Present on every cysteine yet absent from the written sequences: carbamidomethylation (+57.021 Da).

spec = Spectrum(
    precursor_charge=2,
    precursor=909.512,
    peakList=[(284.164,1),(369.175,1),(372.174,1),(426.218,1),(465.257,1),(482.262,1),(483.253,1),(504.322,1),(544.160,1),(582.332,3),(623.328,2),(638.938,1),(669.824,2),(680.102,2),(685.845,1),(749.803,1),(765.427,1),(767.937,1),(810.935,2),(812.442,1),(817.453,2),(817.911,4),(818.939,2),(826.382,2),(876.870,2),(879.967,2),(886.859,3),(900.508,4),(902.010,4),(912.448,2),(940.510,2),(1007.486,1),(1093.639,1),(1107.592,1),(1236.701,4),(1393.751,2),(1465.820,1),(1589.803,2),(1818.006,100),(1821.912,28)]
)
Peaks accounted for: -
Proposed sequence: not identified
Precursor neutral mass: 1817.009 Da

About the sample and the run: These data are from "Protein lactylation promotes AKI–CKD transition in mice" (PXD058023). Material from Mus musculus was analysed. The sample: material: kidney. Protease used: trypsin. Source instrument: timsTOF Pro. These are deconvoluted peaks, so an ion of higher charge, the precursor included, can appear at its 1+ m/z.